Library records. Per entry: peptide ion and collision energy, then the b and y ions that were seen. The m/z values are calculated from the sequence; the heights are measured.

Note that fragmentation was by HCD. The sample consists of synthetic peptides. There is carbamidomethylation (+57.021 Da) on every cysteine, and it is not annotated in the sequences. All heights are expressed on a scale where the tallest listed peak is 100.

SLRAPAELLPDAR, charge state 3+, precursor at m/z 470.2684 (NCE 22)
175.119 1 y1
201.123 1 b2
214.634 1 b4++
229.622 25 y4++
246.156 22 y2
263.161 1 b5++
286.164 5 y5++
298.679 2 b6++
342.706 1 y6++
357.224 1 b3
361.183 2 y3
363.201 9 b7++
407.227 1 y7++
419.743 35 b8++
428.262 1 b4
458.236 100 y4
476.285 10 b9++
524.811 1 b10++
571.320 11 y5
582.325 1 b11++
596.352 4 b6
604.841 1 y11++
617.843 1 b12++
684.404 4 y6
725.394 20 b7
813.446 1 y7
838.478 33 b8
884.484 1 y8
951.562 6 b9

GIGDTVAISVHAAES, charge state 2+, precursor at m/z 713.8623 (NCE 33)
106.050 3 y1
171.113 100 b2
228.134 12 b3
343.161 19 b4
444.209 11 b5
514.226 41 y5
543.277 5 b6
561.301 4 b12++
600.299 2 y12++
613.294 8 y6
614.314 6 b7
661.341 4 b14++
700.326 26 y7
813.410 20 y8
814.430 4 b9
884.447 33 y9
983.516 10 y10
1084.563 9 y11
1192.632 3 b13
1256.612 12 y13

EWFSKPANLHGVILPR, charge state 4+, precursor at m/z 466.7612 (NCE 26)
136.589 1 y2++
175.119 3 y1
272.172 13 y2
316.129 1 b2
385.256 5 y3
396.240 14 y11+++
396.248 14 y7++
438.938 12 y12+++
452.790 1 y8++
467.949 29 y13+++
498.340 9 y4
509.811 3 y9++
516.972 100 y14+++
545.330 6 y10++
578.998 1 y15+++
593.856 96 y11++
597.408 4 y5
654.430 19 y6
657.904 6 y12++
701.420 5 y13++
791.489 6 y7

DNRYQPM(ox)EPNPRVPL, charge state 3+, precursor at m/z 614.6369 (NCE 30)
132.102 7 y1
229.155 32 y2
230.077 1 b2
291.192 3 y5++
328.223 2 y3
339.154 11 b5++
386.178 5 b3
387.680 18 b6++
396.740 35 y7++
461.198 17 b7++
461.261 1 y8++
484.324 2 y4
525.719 12 b8++
549.242 8 b4
581.377 44 y5
583.305 34 y10++
631.267 1 b10++
677.300 97 b5
695.420 10 y6
757.844 22 b12++
792.473 100 y7
806.917 2 y13++
807.378 28 b13++
855.904 1 b14++
1050.431 17 b8
1068.551 2 y9
1165.603 4 y10
1261.527 1 b10

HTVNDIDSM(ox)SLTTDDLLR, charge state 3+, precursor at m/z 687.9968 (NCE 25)
175.119 5 y1
239.114 5 b2
288.203 4 y2
338.182 1 b3
340.672 6 b6++
398.185 2 b7++
401.287 4 y3
417.222 1 y7++
441.701 4 b8++
452.225 1 b4
473.764 2 y8++
515.219 4 b9++
516.314 8 y4
558.735 10 b10++
567.252 14 b5
590.798 1 y10++
631.341 16 y5
634.314 5 y11++
665.801 12 b12++
680.336 19 b6
732.389 40 y6
795.363 29 b7
833.436 100 y7
882.395 16 b8
946.520 16 y8
1029.431 9 b9
1033.552 26 y9
1116.463 17 b10
1180.588 3 y10
1229.547 5 b11
1267.620 2 y11
1382.647 1 y12

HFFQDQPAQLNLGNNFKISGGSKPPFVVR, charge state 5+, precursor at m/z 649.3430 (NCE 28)
175.119 16 y1
280.634 8 b4++
285.135 34 b2
309.192 5 y5++
338.148 15 b5++
357.719 66 y6++
402.177 19 b6++
432.203 20 b3
450.704 14 b7++
486.222 4 b8++
522.303 4 y10++
560.262 29 b4
565.819 15 y11++
582.993 5 y16+++
602.000 20 y17+++
617.377 21 y5
622.362 18 y12++
639.695 13 y18+++
675.289 25 b5
677.709 27 y19+++
686.409 8 y13++
705.025 3 b18+++
714.430 74 y6
720.357 8 b12++
758.090 9 y21+++
759.943 9 y14++
781.769 6 y22+++
803.347 100 b6
805.889 4 b14++
814.120 16 y23+++
816.965 8 y15++
873.986 11 y16++
902.497 36 y17++
959.039 10 y18++
971.437 11 b8
1016.060 14 y19++
1043.600 7 y10
1057.034 5 b18++
1072.602 9 y20++
1099.496 9 b9
1130.632 12 y11
1243.716 6 y12

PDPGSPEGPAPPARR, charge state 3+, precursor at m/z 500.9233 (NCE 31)
175.119 2 y1
213.087 14 b2
298.685 2 y5++
367.161 1 b4
382.730 1 y7++
411.241 8 y8++
454.193 1 b5
475.762 1 y9++
499.310 1 y4
524.288 15 y10++
567.804 6 y11++
596.315 15 y12++
644.841 100 y13++
667.400 1 y6
680.289 1 b7
702.355 5 y14++
737.310 1 b8
764.453 1 y7
821.474 1 y8
1047.569 1 y10